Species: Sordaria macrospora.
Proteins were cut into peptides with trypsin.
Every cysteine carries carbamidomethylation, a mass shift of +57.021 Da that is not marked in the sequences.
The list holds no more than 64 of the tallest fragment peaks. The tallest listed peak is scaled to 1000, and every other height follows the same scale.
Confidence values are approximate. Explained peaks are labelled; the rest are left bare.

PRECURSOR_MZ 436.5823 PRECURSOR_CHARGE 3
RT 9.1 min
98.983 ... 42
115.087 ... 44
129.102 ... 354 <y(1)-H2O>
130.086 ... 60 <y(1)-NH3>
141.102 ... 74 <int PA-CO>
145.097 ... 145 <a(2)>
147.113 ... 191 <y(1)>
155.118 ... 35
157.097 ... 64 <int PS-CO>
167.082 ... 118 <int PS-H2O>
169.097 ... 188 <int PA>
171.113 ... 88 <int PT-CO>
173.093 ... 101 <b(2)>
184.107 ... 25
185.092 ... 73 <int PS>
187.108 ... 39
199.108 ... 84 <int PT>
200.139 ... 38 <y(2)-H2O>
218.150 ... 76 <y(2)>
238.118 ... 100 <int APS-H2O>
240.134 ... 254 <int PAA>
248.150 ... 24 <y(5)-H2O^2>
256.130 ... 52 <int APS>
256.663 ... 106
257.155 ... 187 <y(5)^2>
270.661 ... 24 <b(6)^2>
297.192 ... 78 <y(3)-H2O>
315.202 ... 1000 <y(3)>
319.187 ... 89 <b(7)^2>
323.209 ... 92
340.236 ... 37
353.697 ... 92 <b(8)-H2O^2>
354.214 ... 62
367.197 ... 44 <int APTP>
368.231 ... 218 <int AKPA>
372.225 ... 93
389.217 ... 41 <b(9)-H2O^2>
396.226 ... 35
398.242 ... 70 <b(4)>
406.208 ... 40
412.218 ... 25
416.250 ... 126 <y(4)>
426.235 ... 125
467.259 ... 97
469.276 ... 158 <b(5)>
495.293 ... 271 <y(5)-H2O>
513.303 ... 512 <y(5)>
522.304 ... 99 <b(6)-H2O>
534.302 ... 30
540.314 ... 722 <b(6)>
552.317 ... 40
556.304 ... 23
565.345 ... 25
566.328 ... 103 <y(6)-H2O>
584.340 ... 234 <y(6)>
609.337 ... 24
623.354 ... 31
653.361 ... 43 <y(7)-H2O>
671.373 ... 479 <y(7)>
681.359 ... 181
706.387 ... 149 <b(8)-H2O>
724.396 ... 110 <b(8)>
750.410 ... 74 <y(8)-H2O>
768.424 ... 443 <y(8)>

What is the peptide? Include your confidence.
  TAKPAAPSAPTPAK - 99%

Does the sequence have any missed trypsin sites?
Missed sites: 0.

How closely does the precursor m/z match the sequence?
From the calculated m/z, 436.5821, an error of +0.4 ppm follows.